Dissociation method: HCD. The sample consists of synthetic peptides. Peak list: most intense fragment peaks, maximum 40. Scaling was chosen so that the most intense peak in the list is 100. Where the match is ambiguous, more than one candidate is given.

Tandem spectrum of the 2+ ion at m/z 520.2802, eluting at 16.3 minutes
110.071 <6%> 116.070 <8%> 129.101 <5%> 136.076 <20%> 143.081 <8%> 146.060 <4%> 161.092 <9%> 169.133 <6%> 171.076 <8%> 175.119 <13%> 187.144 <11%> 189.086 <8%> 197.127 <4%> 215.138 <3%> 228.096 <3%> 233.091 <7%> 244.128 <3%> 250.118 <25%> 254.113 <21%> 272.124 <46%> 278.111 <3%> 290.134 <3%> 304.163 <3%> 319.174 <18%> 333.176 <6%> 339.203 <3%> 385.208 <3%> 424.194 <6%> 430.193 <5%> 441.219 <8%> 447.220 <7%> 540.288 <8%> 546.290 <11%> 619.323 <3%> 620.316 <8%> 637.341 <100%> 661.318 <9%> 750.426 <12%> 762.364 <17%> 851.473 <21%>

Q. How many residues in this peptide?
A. The peptide has 9 residues.

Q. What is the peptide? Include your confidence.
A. STTLPVHER (prob. 0.99)

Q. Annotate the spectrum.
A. 110.071 imm. H, 161.092 a_2, 169.133 internal-PV-CO, 171.076 b_2-H2O, 175.119 y_1, 187.144 internal-TL-CO, 189.086 b_2, 197.127 internal-PV, 215.138 internal-TL, 272.124 b_3-H2O, 290.134 b_3, 304.163 y_2, 319.174 y_5^2, 385.208 b_4-H2O, 424.194 y_3-NH3, 441.219 y_3, 540.288 y_4, 620.316 y_5-NH3, 637.341 y_5, 750.426 y_6, 851.473 y_7

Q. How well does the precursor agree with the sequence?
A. The calculated m/z equals 520.2802; accordingly, the error equals 0.0 ppm.

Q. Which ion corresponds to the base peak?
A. Peak at m/z 637.341, assigned y_5: the last 5 residues (PVHER), charge 1+.

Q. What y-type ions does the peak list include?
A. y1, y2, y3, y4, y5, y6 and y7.

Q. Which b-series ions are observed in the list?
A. b2 and b3.